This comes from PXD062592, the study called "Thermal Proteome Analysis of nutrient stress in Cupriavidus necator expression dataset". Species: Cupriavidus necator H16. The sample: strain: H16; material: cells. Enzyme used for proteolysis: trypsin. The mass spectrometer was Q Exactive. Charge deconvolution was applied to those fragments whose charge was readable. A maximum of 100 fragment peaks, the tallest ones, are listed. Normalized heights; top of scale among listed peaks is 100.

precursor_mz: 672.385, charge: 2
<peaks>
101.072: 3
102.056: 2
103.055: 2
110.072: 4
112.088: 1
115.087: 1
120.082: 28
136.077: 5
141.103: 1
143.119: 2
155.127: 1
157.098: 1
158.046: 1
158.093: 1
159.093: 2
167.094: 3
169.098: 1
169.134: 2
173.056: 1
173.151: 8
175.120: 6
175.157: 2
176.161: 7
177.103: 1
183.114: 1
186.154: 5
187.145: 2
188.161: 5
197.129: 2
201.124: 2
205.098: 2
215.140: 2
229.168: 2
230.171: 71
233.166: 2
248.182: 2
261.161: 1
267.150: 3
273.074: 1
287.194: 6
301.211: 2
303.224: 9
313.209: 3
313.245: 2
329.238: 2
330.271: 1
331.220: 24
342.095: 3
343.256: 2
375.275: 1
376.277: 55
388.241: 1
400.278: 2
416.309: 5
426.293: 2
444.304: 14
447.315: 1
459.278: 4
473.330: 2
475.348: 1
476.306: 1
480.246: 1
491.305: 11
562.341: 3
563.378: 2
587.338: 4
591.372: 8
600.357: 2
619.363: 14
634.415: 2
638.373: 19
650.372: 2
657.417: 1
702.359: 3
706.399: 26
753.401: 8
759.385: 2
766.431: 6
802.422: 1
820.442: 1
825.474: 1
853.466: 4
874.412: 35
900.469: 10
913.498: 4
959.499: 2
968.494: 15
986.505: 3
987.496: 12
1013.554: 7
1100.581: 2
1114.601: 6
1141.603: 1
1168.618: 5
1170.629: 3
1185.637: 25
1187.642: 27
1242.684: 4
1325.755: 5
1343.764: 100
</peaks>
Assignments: 376.277 (y(1) +K(tmt)), 491.305 (y(2) +D), 638.373 (y(3) +F), 753.401 (y(4) +D), 900.469 (y(5) +F), 1013.554 (y(6) +L), 331.220 (b(1) +(tmt)-T), 444.304 (b(2) +L), 591.372 (b(3) +F), 706.399 (b(4) +D), 853.466 (b(5) +F), 968.494 (b(6) +D), 426.293 (b(2)-H2O), 303.224 (a(1)), 416.309 (a(2)), 563.378 (a(3)), 825.474 (a(5)), 1343.764 (precursor), 120.082 (F immonium), 230.171 (whole tag)
Candidate peptides:
1. (tmt)-TLFDFDK(tmt) [99%]
Chemical formula: C58[13C]8H100N10[15N]2O17 | Theoretical neutral mass: 1342.7538 Da | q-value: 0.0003 | From protein: OmpA family protein (H16_A0788, Q0KDI6) | Position in protein: 100-106 | Species: Cupriavidus necator | Precursor neutral mass: 1342.755 Da | Order not shown by the fragments: none